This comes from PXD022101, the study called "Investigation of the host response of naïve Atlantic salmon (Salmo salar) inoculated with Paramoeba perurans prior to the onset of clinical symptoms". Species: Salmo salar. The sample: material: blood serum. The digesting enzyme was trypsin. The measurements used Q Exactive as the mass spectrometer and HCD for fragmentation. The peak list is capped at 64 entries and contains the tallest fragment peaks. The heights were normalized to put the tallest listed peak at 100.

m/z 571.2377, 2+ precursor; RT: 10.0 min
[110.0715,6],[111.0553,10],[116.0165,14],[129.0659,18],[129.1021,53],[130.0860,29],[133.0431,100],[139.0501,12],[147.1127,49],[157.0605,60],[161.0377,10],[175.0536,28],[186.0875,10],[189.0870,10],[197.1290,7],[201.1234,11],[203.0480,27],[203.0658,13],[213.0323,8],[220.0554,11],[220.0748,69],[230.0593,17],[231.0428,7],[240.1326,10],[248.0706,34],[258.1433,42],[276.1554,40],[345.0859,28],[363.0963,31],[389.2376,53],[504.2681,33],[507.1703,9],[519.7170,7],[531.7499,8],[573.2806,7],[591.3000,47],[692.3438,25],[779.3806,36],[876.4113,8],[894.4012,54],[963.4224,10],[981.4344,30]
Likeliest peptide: C[Carbamidomethyl]SDSTSDLEK [near certain, 99%]
PTMs: carbamidomethylation on C1
Formula: C43H72N12O22S
Order not fixed by the main ion series: none
Identified fragments: y1-H2O at 129.1021 | y1-NH3 at 130.0860 | a1 at 133.0431 | y1 at 147.1127 | int ST at 189.0870 | int SD at 203.0658 | a2 at 220.0748 | b2-H2O at 230.0593 | b2 at 248.0706 | y2-H2O at 258.1433 | y2 at 276.1554 | b3-H2O at 345.0859 | b3 at 363.0963 | y3 at 389.2376 | y4 at 504.2681 | y5-H2O at 573.2806 | y5 at 591.3000 | y6 at 692.3438 | y7 at 779.3806 | y8-H2O at 876.4113 | y8 at 894.4012 | y9-H2O at 963.4224 | y9 at 981.4344